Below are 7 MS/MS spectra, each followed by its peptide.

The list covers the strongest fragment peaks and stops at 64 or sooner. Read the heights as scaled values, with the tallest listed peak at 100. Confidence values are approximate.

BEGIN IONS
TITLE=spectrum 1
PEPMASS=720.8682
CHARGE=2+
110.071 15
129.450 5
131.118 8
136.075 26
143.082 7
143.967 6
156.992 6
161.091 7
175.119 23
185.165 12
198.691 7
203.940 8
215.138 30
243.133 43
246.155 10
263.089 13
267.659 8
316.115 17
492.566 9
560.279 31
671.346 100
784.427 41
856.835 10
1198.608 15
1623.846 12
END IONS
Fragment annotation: 175.119 y1, 215.138 a2, 243.133 b2, 316.115 int. EAD, 671.346 y6, 784.427 y7, 1198.608 y11
Best match: LEADEVLPAEAQR, probability 0.90
Cleavages seen: 4 of 12; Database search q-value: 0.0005; Organism: Synechococcus elongatus; Neutral mass: 1439.722 Da; Residues the ladder does not order: L1-E2, A3-V6, P8-Q12

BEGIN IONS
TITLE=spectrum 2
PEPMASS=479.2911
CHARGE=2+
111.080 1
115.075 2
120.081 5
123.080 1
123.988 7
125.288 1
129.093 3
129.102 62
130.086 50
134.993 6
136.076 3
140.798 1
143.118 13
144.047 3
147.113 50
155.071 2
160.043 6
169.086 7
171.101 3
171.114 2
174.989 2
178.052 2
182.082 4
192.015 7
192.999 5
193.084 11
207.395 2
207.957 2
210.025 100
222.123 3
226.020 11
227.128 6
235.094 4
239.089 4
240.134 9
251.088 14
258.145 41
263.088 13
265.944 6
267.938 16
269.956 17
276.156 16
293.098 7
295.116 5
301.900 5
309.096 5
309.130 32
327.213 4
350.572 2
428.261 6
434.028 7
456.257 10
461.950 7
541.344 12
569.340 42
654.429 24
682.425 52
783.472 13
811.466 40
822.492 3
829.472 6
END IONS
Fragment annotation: 129.102 y1-H2O, 130.086 y1-NH3, 143.118 a2, 147.113 y1, 171.114 b2, 258.145 y2-H2O, 276.156 y2, 327.213 b3, 428.261 a4, 456.257 b4, 541.344 a5, 569.340 b5, 654.429 a6, 682.425 b6, 783.472 a7, 811.466 b7
Best match: GLREIIEK, probability 0.99
Cleavages seen: 6 of 7; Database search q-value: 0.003; Organism: Synechococcus sp.; Neutral mass: 956.568 Da; Residues the ladder does not order: G1-L2

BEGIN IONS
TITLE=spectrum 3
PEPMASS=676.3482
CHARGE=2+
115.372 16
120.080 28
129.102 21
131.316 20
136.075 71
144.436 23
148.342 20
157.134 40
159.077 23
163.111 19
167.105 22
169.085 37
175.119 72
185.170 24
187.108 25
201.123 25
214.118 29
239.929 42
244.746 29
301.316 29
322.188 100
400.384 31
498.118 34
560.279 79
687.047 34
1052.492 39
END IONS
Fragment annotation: 120.080 imm. F, 175.119 y1, 187.108 b2, 322.188 y2, 1052.492 y10
Best match: VSIESATVAGDFR, probability 0.90
Cleavages seen: 4 of 12; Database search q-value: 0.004; Organism: Synechococcus elongatus; Neutral mass: 1350.682 Da; Residues the ladder does not order: V1-S2, E4-D11

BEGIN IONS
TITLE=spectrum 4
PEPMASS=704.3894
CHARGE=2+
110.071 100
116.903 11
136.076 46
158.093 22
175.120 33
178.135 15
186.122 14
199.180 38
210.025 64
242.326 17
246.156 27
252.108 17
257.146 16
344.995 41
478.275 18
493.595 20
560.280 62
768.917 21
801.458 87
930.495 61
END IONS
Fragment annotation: 110.071 imm. H, 158.093 y1-NH3, 175.120 y1, 199.180 a2, 246.156 y2, 252.108 int. NH, 478.275 b4, 801.458 y8, 930.495 y9
Best match: LLNHESLGAVQAR, probability 0.90
Cleavages seen: 4 of 12; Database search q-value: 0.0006; Neutral mass: 1406.764 Da; Residues the ladder does not order: L1-H4, S6-Q11

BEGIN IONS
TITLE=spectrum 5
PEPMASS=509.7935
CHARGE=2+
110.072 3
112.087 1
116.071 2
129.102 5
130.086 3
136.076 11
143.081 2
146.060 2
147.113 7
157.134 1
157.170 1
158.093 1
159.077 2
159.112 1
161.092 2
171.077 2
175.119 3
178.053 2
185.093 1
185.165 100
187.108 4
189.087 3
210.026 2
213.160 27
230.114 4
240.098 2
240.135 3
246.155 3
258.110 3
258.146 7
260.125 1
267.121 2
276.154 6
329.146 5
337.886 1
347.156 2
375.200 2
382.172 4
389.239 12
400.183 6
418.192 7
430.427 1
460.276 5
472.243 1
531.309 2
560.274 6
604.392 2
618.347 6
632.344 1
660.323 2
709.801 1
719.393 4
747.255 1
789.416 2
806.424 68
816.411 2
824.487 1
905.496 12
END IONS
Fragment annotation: 129.102 y1-H2O, 130.086 y1-NH3, 143.081 int. AA, 147.113 y1, 159.077 int. SA, 159.112 int. VS-CO, 161.092 int. ST-CO, 171.077 int. ST-H2O, 185.165 a2, 187.108 int. VS, 189.087 int. ST, 213.160 b2, 230.114 int. SAA, 258.146 y2-H2O, 260.125 int. TSA, 276.154 y2, 347.156 int. STSA, 389.239 y3, 460.276 y4, 531.309 y5, 618.347 y6, 719.393 y7, 806.424 y8, 905.496 y9
Best match: IVSTSAALEK, probability 0.99
Cleavages seen: 9 of 9; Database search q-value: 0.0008; Organism: Synechococcus elongatus; Neutral mass: 1017.572 Da; Residues the ladder does not order: none

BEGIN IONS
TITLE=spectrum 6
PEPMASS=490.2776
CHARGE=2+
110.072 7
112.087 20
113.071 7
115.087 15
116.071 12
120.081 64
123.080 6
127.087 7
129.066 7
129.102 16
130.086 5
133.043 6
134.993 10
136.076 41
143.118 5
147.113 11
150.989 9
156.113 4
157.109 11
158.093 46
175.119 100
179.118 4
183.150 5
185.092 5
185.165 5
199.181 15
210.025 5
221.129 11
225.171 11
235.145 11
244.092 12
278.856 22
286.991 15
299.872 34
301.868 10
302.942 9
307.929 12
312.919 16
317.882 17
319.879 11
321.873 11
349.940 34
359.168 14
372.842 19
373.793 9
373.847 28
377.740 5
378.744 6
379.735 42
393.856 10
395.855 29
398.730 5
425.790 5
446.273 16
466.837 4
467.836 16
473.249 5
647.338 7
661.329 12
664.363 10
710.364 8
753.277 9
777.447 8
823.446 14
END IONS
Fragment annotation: 112.087 imm. R-NH3, 133.043 imm. C(cam), 136.076 imm. Y, 157.109 y1-H2O, 158.093 y1-NH3, 175.119 y1, 710.364 y5, 823.446 y6
Best match: RIYC[Carbamidomethyl]VLR, probability 0.90
Cleavages seen: 3 of 6; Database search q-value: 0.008; Organism: Synechococcus elongatus; Neutral mass: 978.541 Da; Residues the ladder does not order: Y3-L6

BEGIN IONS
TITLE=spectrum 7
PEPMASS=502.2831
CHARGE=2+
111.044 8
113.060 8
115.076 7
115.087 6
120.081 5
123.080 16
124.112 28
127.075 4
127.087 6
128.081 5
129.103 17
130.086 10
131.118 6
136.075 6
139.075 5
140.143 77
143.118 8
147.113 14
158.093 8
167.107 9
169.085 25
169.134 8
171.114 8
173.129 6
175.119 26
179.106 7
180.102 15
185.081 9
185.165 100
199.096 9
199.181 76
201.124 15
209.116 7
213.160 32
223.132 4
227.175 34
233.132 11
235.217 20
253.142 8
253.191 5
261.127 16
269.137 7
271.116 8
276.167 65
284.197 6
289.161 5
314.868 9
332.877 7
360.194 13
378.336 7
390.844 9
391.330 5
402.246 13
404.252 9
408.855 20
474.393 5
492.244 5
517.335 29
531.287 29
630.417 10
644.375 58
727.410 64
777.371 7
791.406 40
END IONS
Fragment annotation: 158.093 y1-NH3, 175.119 y1, 185.165 a2, 213.160 b2, 289.161 y2, 360.194 b3, 402.246 y3, 531.287 y4, 644.375 y5, 727.410 y6-CH4SO, 791.406 y6
Best match: VIM[Oxidation]LELNR, probability 0.99
Cleavages seen: 6 of 7; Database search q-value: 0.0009; Organism: Synechococcus elongatus; Neutral mass: 1002.552 Da; Residues the ladder does not order: V1-I2

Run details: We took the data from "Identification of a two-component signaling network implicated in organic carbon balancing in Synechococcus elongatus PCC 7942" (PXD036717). Species: Synechococcus elongatus PCC 7942 = FACHB-805. The study looks for two-component signaling proteins in Synechococcus elongatus PCC 7942 that may sense sugar or energy status, using a strain engineered to export sucrose (CscB-SPS). Proximity labeling with APEX2 fused to RpaA, CikB, ManS or NblS mapped the protein interactors of each factor against the parent strain without the fusion. The runs here are combined search outputs for each bait-versus-control comparison. APEX2 proximity labeling with biotin phenol and H2O2, streptavidin enrichment, SDS-PAGE, in-gel trypsin digestion; nanoLC C18 with Easy-nLC 1000, Q Exactive, top-15 DDA with HCD. The enzyme used for digestion was trypsin. Spectra from Q Exactive. Peaks come from MaxQuant's processed lists, in which most multiply charged fragments are given as 1+.